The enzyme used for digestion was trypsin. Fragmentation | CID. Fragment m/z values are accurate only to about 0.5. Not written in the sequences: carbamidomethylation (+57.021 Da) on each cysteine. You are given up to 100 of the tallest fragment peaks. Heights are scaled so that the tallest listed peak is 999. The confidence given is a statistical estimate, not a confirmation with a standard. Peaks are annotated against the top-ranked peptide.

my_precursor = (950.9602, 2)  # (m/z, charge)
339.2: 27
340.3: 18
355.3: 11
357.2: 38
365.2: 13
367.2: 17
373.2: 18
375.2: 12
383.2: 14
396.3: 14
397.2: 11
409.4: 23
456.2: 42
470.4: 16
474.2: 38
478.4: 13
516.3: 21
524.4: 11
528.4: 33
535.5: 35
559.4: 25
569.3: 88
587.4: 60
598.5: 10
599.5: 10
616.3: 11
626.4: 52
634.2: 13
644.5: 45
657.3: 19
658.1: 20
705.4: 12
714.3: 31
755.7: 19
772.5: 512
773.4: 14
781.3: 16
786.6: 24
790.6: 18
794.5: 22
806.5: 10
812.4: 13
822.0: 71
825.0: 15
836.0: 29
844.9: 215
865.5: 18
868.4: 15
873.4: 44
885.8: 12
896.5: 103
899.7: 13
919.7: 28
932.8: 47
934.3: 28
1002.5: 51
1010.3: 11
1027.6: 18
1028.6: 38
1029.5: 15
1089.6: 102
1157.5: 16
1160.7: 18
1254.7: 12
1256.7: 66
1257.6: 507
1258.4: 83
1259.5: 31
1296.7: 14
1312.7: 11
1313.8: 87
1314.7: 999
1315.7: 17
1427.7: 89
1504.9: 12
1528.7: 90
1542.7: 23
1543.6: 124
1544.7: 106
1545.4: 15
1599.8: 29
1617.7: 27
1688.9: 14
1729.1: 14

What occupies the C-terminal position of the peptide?
Lysine (K)

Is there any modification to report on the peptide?
Yes, the peptide is modified: a heavy SILAC label on K17.

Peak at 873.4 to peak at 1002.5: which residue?
Observed 129.1, residue mass 129.0, matched to glutamate (E).

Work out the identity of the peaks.
1314.7: y12; 1257.6: y11; 844.9: y15^2; 1089.6: y9; 1528.7: y14; 1427.7: y13; 569.3: b5-H2O; 587.4: b5; 626.4: b6-H2O; 1002.5: y8; 644.5: b6; 873.4: y7; 456.2: b4-H2O; 1028.6: b10; 474.2: b4; 528.4: y4; 836.0: y15-H2O^2; 1599.8: b15-H2O; 1617.7: b15; 559.4: a5; 786.6: y6; 794.5: b8-H2O; 1315.7: y12+i; 1029.5: b10+i

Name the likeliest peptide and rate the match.
IVCTIGPASESEEMIEK(+8.01)
P(correct): 99%